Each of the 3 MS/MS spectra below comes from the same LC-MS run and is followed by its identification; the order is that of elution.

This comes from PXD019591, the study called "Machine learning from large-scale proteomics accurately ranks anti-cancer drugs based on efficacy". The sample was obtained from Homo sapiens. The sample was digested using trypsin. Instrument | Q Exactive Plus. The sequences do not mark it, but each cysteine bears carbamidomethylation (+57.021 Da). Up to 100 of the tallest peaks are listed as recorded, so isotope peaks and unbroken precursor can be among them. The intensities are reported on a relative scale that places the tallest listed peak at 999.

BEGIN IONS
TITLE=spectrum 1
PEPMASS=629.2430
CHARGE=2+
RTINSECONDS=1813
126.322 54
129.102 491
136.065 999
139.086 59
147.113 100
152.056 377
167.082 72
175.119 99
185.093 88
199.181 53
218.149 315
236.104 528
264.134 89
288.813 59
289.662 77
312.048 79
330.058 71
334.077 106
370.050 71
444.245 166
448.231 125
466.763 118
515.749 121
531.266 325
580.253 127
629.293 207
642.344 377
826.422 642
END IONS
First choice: S[+79.9663]PS[+79.9663]PSPTPEAK
Match confidence: 99%
Calculated monoisotopic mass: 1256.4727 Da | Precursor mass error: -1.0 ppm
Peak assignments: 129.102 (y1-H2O), 147.113 (y1), 167.082 (b2-H3PO4), 218.149 (y2), 334.077 (b3-H3PO4), 444.245 (y4), 448.231 (y9-H3PO4++), 580.253 (precursor-H3PO4++), 642.344 (y6), 826.422 (y8)

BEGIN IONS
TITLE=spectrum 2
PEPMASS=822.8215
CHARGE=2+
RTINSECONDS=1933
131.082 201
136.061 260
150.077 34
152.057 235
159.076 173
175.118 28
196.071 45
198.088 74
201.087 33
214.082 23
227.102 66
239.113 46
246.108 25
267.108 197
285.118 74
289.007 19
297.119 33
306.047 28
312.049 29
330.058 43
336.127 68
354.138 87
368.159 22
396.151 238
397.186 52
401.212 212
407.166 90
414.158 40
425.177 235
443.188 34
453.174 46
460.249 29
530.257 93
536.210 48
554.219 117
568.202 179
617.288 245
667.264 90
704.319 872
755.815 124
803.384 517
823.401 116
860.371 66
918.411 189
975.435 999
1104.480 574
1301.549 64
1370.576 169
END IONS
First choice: SASS[+79.9663]GAEGDVSSEREP
Match confidence: 95%
Calculated monoisotopic mass: 1643.6312 Da | Precursor mass error: -1.7 ppm
Peak assignments: 131.082 (a2), 159.076 (b2), 201.087 (int AE), 227.102 (y2-H2O), 246.108 (b3), 401.212 (y3), 443.188 (b6-H3PO4), 530.257 (y4), 617.288 (y5), 704.319 (y6), 803.384 (y7), 918.411 (y8), 975.435 (y9), 1104.480 (y10), 1301.549 (y13-H3PO4)

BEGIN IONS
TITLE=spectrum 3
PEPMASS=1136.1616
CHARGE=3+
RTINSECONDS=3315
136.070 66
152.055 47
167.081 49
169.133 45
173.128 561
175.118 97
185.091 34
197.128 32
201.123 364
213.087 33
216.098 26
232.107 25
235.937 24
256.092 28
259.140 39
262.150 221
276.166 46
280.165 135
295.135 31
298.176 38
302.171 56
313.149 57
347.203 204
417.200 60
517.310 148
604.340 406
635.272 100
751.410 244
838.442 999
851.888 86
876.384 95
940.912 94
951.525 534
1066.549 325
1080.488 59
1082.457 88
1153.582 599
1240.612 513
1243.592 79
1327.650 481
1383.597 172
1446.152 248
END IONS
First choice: SLTDPSQESHTEAIS[+79.9663]DAETSSSDISFSGIATR
Match confidence: 95%
Calculated monoisotopic mass: 3405.4733 Da | Precursor mass error: -3.0 ppm
Peak assignments: 167.081 (int PS-H2O), 173.128 (a2), 175.118 (y1), 185.091 (int PS), 201.123 (b2), 213.087 (int DP), 216.098 (int SQ), 259.140 (y2-NH3), 276.166 (y2), 302.171 (b3), 313.149 (int PSQ), 347.203 (y3), 417.200 (b4), 517.310 (y5), 604.340 (y6), 751.410 (y7), 838.442 (y8), 876.384 (b17-H3PO4++), 940.912 (b18-H3PO4++), 951.525 (y9), 1066.549 (y10), 1153.582 (y11), 1240.612 (y12), 1327.650 (y13), 1383.597 (b13)